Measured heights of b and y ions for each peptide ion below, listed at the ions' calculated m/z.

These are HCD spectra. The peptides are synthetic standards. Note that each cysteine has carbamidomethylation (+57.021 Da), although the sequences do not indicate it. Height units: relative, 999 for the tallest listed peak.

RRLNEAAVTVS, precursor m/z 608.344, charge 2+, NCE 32
peak 106.050 I=13 [y1]
peak 205.118 I=84 [y2]
peak 306.166 I=31 [y3]
peak 313.210 I=26 [b2]
peak 335.193 I=107 [b5(2+)]
peak 370.712 I=112 [b6(2+)]
peak 406.230 I=402 [b7(2+)]
peak 426.294 I=16 [b3]
peak 455.764 I=473 [b8(2+)]
peak 476.271 I=11 [y5]
peak 506.288 I=999 [b9(2+)]
peak 540.336 I=18 [b4]
peak 547.309 I=87 [y6]
peak 555.823 I=600 [b10(2+)]
peak 669.379 I=18 [b5]
peak 811.453 I=81 [b7]
peak 910.522 I=112 [b8]
peak 1011.569 I=23 [b9]
peak 1059.579 I=12 [y10]

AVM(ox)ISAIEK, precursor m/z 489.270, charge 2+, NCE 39
peak 147.113 I=569 [y1]
peak 171.113 I=999 [b2]
peak 276.155 I=773 [y2]
peak 318.148 I=425 [b3]
peak 389.239 I=503 [y3]
peak 404.218 I=35 [y7(2+)]
peak 431.232 I=9 [b4]
peak 460.277 I=349 [y4]
peak 518.264 I=20 [b5]
peak 547.309 I=976 [y5]
peak 660.393 I=555 [y6]
peak 807.428 I=315 [y7]

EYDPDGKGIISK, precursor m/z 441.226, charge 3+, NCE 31
peak 147.113 I=117 [y1]
peak 174.118 I=4 [y3(2+)]
peak 234.145 I=245 [y2]
peak 293.113 I=6 [b2]
peak 323.218 I=10 [y6(2+)]
peak 347.229 I=105 [y3]
peak 351.729 I=119 [y7(2+)]
peak 409.243 I=128 [y8(2+)]
peak 457.769 I=999 [y9(2+)]
peak 460.313 I=13 [y4]
peak 515.282 I=177 [y10(2+)]
peak 517.334 I=166 [y5]
peak 596.814 I=9 [y11(2+)]
peak 645.429 I=21 [y6]
peak 702.451 I=150 [y7]
peak 817.478 I=141 [y8]
peak 914.531 I=16 [y9]
peak 975.442 I=2 [b9]

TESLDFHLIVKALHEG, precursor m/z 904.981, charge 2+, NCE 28
peak 231.098 I=452 [b2]
peak 318.130 I=336 [b3]
peak 342.141 I=999 [y3]
peak 455.225 I=233 [y4]
peak 526.262 I=363 [y5]
peak 546.241 I=322 [b5]
peak 558.830 I=149 [y10(2+)]
peak 632.364 I=300 [y11(2+)]
peak 654.357 I=482 [y6]
peak 677.872 I=65 [b12(2+)]
peak 689.878 I=183 [y12(2+)]
peak 693.309 I=73 [b6]
peak 746.420 I=174 [y13(2+)]
peak 753.425 I=523 [y7]
peak 789.936 I=537 [y14(2+)]
peak 802.943 I=971 [b14(2+)]
peak 830.368 I=568 [b7]
peak 866.509 I=557 [y8]
peak 867.465 I=741 [b15(2+)]
peak 943.452 I=622 [b8]
peak 979.594 I=495 [y9]
peak 1056.536 I=499 [b9]
peak 1116.652 I=441 [y10]
peak 1155.604 I=433 [b10]
peak 1263.721 I=231 [y11]
peak 1283.699 I=184 [b11]
peak 1354.737 I=141 [b12]
peak 1378.748 I=210 [y12]
peak 1467.821 I=265 [b13]
peak 1578.864 I=86 [y14]

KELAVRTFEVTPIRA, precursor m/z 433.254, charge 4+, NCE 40
peak 228.650 I=237 [y4(2+)]
peak 246.156 I=70 [y2]
peak 258.145 I=60 [b2]
peak 359.240 I=210 [y3]
peak 371.229 I=41 [b3]
peak 456.293 I=999 [y4]
peak 473.279 I=89 [b8(2+)]
peak 537.801 I=136 [b9(2+)]
peak 557.341 I=91 [y5]
peak 587.335 I=36 [b10(2+)]
peak 1074.594 I=119 [b9]

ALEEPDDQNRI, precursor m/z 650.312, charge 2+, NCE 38
peak 132.102 I=5 [y1]
peak 185.128 I=564 [b2]
peak 288.203 I=34 [y2]
peak 314.171 I=141 [b3]
peak 402.246 I=63 [y3]
peak 429.209 I=226 [y7(2+)]
peak 443.214 I=17 [b4]
peak 530.305 I=294 [y4]
peak 645.331 I=309 [y5]
peak 760.358 I=166 [y6]
peak 857.411 I=999 [y7]
peak 986.454 I=195 [y8]
peak 1115.496 I=171 [y9]

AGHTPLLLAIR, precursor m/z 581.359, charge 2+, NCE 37
peak 129.066 I=20 [b2]
peak 175.119 I=185 [y1]
peak 266.125 I=323 [b3]
peak 359.240 I=36 [y3]
peak 367.172 I=138 [b4]
peak 402.242 I=21 [b8(2+)]
peak 472.324 I=39 [y4]
peak 585.408 I=54 [y5]
peak 698.492 I=64 [y6]
peak 795.545 I=999 [y7]
peak 896.593 I=209 [y8]

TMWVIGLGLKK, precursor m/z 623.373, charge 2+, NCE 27
peak 147.113 I=99 [y1]
peak 233.095 I=380 [b2]
peak 275.208 I=81 [y2]
peak 388.292 I=27 [y3]
peak 419.175 I=423 [b3]
peak 445.313 I=106 [y4]
peak 507.329 I=999 [y9(2+)]
peak 518.243 I=271 [b4]
peak 558.397 I=64 [y5]
peak 572.849 I=119 [y10(2+)]
peak 615.419 I=559 [y6]
peak 631.327 I=50 [b5]
peak 688.349 I=32 [b6]
peak 728.503 I=750 [y7]
peak 801.433 I=27 [b7]
peak 827.571 I=570 [y8]
peak 858.454 I=32 [b8]
peak 1013.651 I=968 [y9]